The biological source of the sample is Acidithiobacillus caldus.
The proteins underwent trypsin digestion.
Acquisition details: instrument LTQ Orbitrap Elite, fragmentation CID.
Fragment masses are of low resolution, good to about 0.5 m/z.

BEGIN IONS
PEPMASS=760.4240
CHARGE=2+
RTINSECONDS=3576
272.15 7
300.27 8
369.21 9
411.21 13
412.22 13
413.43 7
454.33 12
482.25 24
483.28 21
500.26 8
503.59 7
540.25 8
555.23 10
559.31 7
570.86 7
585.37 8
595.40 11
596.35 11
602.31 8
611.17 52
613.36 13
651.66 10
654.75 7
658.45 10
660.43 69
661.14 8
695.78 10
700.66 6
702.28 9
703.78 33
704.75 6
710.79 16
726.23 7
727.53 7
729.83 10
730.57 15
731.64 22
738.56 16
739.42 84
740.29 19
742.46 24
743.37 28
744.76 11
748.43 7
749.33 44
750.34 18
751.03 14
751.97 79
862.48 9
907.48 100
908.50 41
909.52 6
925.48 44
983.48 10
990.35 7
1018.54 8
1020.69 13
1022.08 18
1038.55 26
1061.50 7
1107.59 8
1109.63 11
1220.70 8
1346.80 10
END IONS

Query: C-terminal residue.
Arginine, written R.

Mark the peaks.
y5 = 602.31, y6 +H = 739.42, y8 +PA = 907.48, y8^2 = 454.33, y9 +L = 1020.69, y10 +S = 1107.59, y11 +L = 1220.70, y11^2 = 611.17, b2 +WI = 300.27, b4 +LS = 500.26, b5 +L = 613.36, b4-H2O = 482.25, b5-H2O = 595.40, a5 or y5-NH3 = 585.37, y6+i = 740.29, y8+i = 908.50

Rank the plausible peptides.
WILSLPAHVNVDR
ID confidence: 99%

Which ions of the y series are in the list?
y5, y6, y8, y9, y10 and y11.

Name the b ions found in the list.
b2, b4 and b5.

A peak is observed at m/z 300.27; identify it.
It is b2 at m/z 300.27: the first 2 residues (WI), charge 1+.